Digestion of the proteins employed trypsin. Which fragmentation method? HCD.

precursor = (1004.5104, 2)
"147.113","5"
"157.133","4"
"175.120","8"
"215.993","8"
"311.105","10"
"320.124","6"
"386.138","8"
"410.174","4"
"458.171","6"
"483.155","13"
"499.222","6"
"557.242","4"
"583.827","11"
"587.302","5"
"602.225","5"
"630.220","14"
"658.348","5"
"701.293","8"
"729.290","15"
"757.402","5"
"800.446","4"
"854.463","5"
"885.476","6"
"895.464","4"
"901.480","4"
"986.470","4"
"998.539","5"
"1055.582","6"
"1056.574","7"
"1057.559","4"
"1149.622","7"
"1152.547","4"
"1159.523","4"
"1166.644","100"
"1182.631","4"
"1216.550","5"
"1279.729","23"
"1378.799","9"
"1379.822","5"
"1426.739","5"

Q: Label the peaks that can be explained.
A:
- y1 +R, 175.12
- y4 +HFQ, 587.30
- y5 +A, 658.35
- y6 +V, 757.40
- y7 +Q, 885.48
- y8 +L, 998.54
- y10 +PA, 1166.64
- y10++, 583.83
- y11 +I, 1279.73
- y12 +V, 1378.80
- b3 +GDF, 320.12
- b4 +M(+31.99), 483.16
- b5 +F, 630.22
- b6 +V, 729.29
- y10-NH3, 1149.62
- a5, 602.23
- a6, 701.29
- internal FM(+31.99), 311.11
- internal M(+31.99)FV, 410.17
- internal FM(+31.99)F, 458.17
- internal FM(+31.99)FV, 557.24

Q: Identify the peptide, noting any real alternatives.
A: GDFM(+31.99)FVIPALQVAHFQR
Estimated confidence: probable